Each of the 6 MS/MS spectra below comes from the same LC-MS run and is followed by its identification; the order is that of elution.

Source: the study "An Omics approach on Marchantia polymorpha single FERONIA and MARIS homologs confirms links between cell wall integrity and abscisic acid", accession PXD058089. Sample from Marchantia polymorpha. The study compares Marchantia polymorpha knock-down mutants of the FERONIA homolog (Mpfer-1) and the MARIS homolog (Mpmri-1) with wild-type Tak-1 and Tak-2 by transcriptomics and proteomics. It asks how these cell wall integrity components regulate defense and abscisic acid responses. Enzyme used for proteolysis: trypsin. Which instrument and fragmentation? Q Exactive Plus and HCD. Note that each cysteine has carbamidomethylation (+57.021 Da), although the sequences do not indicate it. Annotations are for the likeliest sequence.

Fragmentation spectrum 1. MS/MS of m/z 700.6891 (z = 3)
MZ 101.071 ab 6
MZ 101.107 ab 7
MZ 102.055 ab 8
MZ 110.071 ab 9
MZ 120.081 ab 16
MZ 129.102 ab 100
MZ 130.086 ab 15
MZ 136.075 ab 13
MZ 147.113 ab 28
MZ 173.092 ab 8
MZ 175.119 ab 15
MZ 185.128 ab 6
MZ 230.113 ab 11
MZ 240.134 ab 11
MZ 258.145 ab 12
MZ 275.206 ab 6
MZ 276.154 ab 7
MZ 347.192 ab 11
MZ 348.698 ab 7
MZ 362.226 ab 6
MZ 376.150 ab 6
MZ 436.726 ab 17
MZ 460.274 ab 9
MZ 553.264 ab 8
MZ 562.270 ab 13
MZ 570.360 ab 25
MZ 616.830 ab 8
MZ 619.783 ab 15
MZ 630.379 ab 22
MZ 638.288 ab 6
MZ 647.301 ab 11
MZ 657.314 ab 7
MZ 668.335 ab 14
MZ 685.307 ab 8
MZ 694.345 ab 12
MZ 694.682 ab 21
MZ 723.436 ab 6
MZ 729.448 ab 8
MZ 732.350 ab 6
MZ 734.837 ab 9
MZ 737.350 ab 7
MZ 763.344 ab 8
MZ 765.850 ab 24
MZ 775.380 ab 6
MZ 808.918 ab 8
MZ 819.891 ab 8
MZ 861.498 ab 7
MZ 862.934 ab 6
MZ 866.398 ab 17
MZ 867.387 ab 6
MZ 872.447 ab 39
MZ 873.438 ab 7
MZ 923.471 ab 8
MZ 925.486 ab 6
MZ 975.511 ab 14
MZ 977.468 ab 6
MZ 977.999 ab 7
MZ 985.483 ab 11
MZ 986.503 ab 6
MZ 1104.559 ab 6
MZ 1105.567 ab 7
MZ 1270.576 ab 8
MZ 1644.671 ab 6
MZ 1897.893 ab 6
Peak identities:
mz,ion
147.113,y1 +K
276.154,y2 +E
347.192,y3 +A
460.274,y4 +L
630.379,y6 +GL
729.448,y7 +V
975.511,y9 +DM
1104.559,y10 +E
616.830,y11²⁺ +K
985.483,y18²⁺
638.288,b6
737.350,b7 +V
866.398,b8 +E
562.270,b10²⁺ +KE
619.783,b11²⁺ +D
685.307,b12²⁺ +M
734.837,b13²⁺ +V
763.344,b14²⁺ +G
819.891,b15²⁺ +L
129.102,y1-H2O
130.086,y1-NH3
258.145,y2-H2O
977.468,b9-NH3
553.264,b10-H2O²⁺
101.107,a1
694.345,precursor-NH3³⁺
102.055,immonium E
110.071,immonium H
694.682,precursor-NH3³⁺ 13C
1105.567,y10 13C
Sequence: KGGHEEVEKEDMVGLLAEK via the M+2 peak (0.99)
Theoretical neutral mass: 2097.0412 Da
Order not fixed by the main ion series: G2-E6

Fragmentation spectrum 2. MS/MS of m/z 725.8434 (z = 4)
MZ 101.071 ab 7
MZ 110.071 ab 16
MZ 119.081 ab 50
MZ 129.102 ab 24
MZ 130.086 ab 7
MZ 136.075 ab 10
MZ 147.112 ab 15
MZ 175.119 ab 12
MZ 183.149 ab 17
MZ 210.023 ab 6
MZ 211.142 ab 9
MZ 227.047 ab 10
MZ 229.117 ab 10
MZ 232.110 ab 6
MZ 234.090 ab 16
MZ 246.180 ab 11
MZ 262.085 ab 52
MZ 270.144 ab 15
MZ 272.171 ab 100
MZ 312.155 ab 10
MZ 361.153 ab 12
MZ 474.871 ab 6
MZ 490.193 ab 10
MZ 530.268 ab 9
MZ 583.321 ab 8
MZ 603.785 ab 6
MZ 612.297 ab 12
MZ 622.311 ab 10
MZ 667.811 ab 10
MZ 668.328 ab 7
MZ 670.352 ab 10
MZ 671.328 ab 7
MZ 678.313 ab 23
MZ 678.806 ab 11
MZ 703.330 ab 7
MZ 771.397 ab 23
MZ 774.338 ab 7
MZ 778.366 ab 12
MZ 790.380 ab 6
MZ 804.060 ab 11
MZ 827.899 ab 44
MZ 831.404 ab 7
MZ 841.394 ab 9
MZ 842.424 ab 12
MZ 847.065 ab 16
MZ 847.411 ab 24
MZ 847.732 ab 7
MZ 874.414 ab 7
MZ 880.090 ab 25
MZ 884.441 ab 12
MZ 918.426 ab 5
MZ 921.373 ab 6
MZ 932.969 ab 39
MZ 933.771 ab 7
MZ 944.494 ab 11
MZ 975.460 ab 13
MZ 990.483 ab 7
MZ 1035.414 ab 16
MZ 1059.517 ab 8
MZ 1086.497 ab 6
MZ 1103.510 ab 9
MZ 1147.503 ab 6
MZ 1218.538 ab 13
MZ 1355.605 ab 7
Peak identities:
mz,ion
147.112,y1 +K
246.180,y2 +V
790.380,y7
847.411,y8 +G
975.460,y10 +GA
1103.510,y11 +Q
1218.538,y12 +D
1355.605,y13 +H
678.313,y13²⁺
778.366,y15²⁺ +SI
827.899,y16²⁺ +V
884.441,y17²⁺ +I
932.969,y18²⁺ +P
622.311,y18³⁺
804.060,y23³⁺
847.065,y24³⁺ +E
880.090,y25³⁺ +V
262.085,b2 +TC
361.153,b3 +V
490.193,b4 +E
921.373,b8
1035.414,b9 +N
841.394,b15²⁺
918.426,b26³⁺
129.102,y1-H2O
130.086,y1-NH3
1086.497,y11-NH3
234.090,a2
183.149,internal PI-CO
211.142,internal PI
229.117,internal VE
101.071,immonium Q
110.071,immonium H
Sequence: TCVEMGDKNPIVSIHDQGAGGNCNVVK via the M+1 peak (0.98)
Theoretical neutral mass: 2898.3422 Da
Order not fixed by the main ion series: T1-C2, M5-K8, S13-I14, G18-A19, G21-V25

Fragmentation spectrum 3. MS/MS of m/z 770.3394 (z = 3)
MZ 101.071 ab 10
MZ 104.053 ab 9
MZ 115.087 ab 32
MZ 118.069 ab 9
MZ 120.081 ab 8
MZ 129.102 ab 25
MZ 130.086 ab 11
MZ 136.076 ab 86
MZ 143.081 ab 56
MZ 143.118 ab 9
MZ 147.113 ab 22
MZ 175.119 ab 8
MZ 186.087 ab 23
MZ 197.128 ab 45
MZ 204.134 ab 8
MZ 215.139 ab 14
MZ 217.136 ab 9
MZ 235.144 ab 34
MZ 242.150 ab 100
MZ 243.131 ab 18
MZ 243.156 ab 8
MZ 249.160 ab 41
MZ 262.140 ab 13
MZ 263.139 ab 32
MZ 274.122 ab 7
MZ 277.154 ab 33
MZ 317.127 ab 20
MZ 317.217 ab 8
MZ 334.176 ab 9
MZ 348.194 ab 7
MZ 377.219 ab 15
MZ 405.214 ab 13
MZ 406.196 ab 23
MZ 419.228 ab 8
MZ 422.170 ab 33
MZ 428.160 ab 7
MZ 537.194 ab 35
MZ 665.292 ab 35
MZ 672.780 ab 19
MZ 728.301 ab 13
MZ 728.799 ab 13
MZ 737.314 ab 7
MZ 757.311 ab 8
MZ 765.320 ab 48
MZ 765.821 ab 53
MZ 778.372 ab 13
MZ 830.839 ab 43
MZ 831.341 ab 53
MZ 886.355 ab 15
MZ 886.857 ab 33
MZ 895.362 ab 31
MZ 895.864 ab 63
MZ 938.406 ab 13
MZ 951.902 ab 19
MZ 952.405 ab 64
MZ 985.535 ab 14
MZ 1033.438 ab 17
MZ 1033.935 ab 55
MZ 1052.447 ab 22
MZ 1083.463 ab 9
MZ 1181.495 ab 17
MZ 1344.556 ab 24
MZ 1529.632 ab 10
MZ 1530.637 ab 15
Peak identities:
mz,ion
147.113,y1 +K
262.140,y2 +D
422.170,y3 +C
537.194,y4 +D
665.292,y5 +K
938.406,y7 +CI
1052.447,y8 +N
1181.495,y9 +E
1344.556,y10 +Y
672.780,y10²⁺
765.320,y12²⁺ +GQ
830.839,y13²⁺ +M
895.362,y14²⁺ +E
951.902,y15²⁺ +L
1033.438,y16²⁺ +Y
143.081,b2 +AA
242.150,b3 +V
405.214,b4 +Y
778.372,b7 +LEM
1529.632,b13
129.102,y1-H2O
130.086,y1-NH3
728.301,y11-NH3²⁺
886.355,y14-H2O²⁺
886.857,y14-NH3²⁺
115.087,a2
377.219,a4
186.087,internal GQ
215.139,internal LE-CO
235.144,internal VY-CO
243.131,internal LE
249.160,internal YL-CO
263.139,internal VY
274.122,internal CI
277.154,internal YL
317.127,internal MGQ
334.176,internal AVY
406.196,internal YLE
101.071,immonium Q
104.053,immonium M
136.076,immonium Y
728.799,y11-NH3²⁺ 13C
765.821,y12²⁺ 13C
831.341,y13²⁺ 13C
895.864,y14²⁺ 13C
952.405,y15²⁺ 13C
1033.935,y16²⁺ 13C
1530.637,b13 13C
Sequence: AAVYLEMGQYENCIKDCDK via the M+2 peak (0.85) / anything else (0.15)
Theoretical neutral mass: 2306.0017 Da
Order not fixed by the main ion series: G8-Q9

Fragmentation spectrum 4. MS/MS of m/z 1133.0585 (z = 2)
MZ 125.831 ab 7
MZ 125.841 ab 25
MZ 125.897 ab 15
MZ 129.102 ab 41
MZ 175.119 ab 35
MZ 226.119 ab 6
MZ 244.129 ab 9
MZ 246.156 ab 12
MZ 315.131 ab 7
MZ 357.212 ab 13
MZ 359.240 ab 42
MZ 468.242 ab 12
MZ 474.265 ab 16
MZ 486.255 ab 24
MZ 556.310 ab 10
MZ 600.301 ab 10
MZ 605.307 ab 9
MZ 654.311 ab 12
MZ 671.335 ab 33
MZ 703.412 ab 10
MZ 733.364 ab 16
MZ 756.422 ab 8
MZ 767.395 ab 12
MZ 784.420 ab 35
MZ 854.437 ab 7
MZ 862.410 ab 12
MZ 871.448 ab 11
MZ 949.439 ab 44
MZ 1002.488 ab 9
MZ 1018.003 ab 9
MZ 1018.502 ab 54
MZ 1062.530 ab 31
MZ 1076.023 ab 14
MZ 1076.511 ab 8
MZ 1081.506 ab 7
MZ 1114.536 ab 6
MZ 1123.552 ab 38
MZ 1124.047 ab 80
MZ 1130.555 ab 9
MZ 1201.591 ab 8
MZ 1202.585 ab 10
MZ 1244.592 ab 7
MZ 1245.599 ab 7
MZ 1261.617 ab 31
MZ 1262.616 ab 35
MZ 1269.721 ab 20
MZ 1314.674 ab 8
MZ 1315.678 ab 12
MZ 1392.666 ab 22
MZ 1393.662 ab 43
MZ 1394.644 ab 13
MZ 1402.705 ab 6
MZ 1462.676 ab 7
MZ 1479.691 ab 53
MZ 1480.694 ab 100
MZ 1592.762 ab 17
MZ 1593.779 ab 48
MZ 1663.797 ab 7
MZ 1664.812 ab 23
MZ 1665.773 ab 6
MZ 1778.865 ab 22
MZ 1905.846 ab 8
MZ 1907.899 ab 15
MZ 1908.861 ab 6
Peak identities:
mz,ion
175.119,y1 +R
246.156,y2 +A
359.240,y3 +L
474.265,y4 +D
605.307,y5 +M
733.364,y6 +Q
862.410,y7 +E
949.439,y8 +S
1062.530,y9 +L
1261.617,y11 +QA
1392.666,y12 +M
1479.691,y13 +S
1592.762,y14 +L
1663.797,y15 +A
1018.003,y18²⁺ +KEN
357.212,b3 +IDK
486.255,b4 +E
600.301,b5 +N
671.335,b6 +A
784.420,b7 +L
871.448,b8 +S
1002.488,b9 +M
1130.555,b10 +Q
1201.591,b11 +A
1314.674,b12 +L
1244.592,y11-NH3
1462.676,y13-NH3
468.242,b4-H2O
654.311,b6-NH3
767.395,b7-NH3
854.437,b8-NH3
756.422,a7
1123.552,precursor-NH3²⁺
244.129,internal DK
315.131,internal ENA
1018.502,y18²⁺ 13C
1124.047,precursor-NH3²⁺ 13C
1202.585,b11 13C
1245.599,y11-NH3 13C
1262.616,y11 13C
1315.678,b12 13C
1393.662,y12 13C
1480.694,y13 13C
1664.812,y15 13C
Sequence: IDKENALSMQALSEQMDLAR via the M+2 peak (0.99)
Theoretical neutral mass: 2262.0984 Da
Order not fixed by the main ion series: I1-D2

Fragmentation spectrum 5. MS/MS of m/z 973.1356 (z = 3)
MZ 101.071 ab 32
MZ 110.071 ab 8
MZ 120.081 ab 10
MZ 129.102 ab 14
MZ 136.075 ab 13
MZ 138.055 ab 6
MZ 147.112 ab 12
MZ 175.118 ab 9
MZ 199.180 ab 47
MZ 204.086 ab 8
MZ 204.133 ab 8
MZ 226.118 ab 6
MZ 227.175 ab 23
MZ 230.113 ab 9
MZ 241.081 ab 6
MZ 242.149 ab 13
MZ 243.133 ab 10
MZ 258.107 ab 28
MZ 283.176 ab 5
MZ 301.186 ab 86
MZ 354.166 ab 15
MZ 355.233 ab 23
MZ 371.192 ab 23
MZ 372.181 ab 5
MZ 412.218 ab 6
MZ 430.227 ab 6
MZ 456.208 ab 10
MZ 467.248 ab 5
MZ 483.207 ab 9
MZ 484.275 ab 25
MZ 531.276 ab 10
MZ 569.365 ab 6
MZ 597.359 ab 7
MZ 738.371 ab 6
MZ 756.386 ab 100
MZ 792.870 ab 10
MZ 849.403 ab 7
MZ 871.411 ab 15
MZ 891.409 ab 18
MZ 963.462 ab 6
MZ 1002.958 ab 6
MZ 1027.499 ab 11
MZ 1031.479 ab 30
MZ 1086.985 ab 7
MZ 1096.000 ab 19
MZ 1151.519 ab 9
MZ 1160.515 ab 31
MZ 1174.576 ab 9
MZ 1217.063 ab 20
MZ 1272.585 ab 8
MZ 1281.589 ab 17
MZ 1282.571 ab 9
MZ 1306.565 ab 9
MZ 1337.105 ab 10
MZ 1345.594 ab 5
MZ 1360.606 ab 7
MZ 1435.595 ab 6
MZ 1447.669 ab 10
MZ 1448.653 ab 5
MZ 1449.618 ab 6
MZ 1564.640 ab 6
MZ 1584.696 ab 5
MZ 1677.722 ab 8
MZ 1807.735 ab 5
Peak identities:
mz,ion
147.112,y1 +K
204.133,y2 +G
301.186,y3 +P
430.227,y4 +E
531.276,y5 +T
756.386,y7 +PQ
871.411,y8 +D
1027.499,y10 +GV
1174.576,y11 +F
1447.669,y14 +SGE
792.870,y15²⁺ +H
849.403,y16²⁺ +L
1002.958,y19²⁺ +GSY
1031.479,y20²⁺ +G
1096.000,y21²⁺ +E
1160.515,y22²⁺ +E
1217.063,y23²⁺ +L
1281.589,y24²⁺ +E
1345.594,y25²⁺ +Q
227.175,b2 +LL
355.233,b3 +Q
484.275,b4 +E
597.359,b5 +L
129.102,y1-H2O
283.176,y3-H2O
412.218,y4-H2O
738.371,y7-H2O
1086.985,y21-H2O²⁺
1151.519,y22-H2O²⁺
1272.585,y24-H2O²⁺
1337.105,y25-NH3²⁺
467.248,b4-NH3
199.180,a2
569.365,a5
226.118,internal PQ
230.113,internal QT
242.149,internal LQ
243.133,internal EL
258.107,internal QE
371.192,internal LQE
456.208,internal PQTE
101.071,immonium Q
110.071,immonium H
120.081,immonium F
136.075,immonium Y
Sequence: LLQELEEGGSYLHSGEFGVDPQTEPGK via the M+1 peak (0.99)
Theoretical neutral mass: 2915.3825 Da
Order not fixed by the main ion series: G9-Y11, S14-E16, G18-V19, P21-Q22

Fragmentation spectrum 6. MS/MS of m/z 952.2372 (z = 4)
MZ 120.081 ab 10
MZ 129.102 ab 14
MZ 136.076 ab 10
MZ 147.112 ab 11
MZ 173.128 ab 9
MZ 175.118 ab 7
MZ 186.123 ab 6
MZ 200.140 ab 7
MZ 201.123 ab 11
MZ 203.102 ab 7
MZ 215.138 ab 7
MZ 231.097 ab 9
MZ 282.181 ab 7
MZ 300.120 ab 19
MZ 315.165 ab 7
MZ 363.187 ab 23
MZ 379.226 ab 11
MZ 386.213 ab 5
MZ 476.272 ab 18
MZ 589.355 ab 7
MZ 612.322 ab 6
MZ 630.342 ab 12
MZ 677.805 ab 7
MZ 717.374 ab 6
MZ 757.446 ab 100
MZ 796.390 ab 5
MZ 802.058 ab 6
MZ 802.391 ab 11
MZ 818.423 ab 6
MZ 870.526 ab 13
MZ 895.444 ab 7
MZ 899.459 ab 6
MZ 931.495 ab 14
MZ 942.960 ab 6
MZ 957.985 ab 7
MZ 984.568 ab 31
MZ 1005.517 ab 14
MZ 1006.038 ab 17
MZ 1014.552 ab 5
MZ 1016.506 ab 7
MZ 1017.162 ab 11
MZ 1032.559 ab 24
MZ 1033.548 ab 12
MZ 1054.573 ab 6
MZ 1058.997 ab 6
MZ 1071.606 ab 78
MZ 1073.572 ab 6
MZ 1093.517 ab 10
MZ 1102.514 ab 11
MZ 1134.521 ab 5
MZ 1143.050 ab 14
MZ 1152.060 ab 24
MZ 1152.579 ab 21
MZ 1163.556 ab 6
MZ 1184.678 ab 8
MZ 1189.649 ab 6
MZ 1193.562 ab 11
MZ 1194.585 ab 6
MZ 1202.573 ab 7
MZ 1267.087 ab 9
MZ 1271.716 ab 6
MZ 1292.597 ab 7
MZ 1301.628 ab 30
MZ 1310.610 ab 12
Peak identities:
mz,ion
147.112,y1 +K
363.187,y3 +SE
476.272,y4 +L
589.355,y5 +L
757.446,y7 +PA
379.226,y7²⁺
870.526,y8 +L
984.568,y9 +N
1071.606,y10 +S
1184.678,y11 +I
1271.716,y12 +S
200.140,b2 +AK
630.342,b6
717.374,b7 +S
818.423,b8 +T
931.495,b9 +L
1032.559,b10 +T
957.985,b18²⁺
1058.997,b20²⁺ +SD
1102.514,b21²⁺ +S
1152.060,b22²⁺ +V
1202.573,b23²⁺ +T
802.058,b23³⁺
1267.087,b24²⁺ +E
1310.610,b25²⁺ +S
1016.506,b29³⁺
129.102,y1-H2O
1054.573,y10-NH3
1014.552,b10-H2O
1093.517,b21-H2O²⁺
1143.050,b22-H2O²⁺
1193.562,b23-H2O²⁺
1301.628,b25-H2O²⁺
173.128,internal TV-CO
201.123,internal TV
203.102,internal TT
215.138,internal TL
231.097,internal ET
282.181,internal LPA
315.165,internal DKA
802.391,b23³⁺ 13C
Sequence: AKETTVSTLTPNEDDKALSDSVTESISNLPALLSEK via the M+2 peak (0.99)
Theoretical neutral mass: 3802.9212 Da
Order not fixed by the main ion series: A1-K2, E3-V6, P11-L18, S19-D20, P30-A31, S34-E35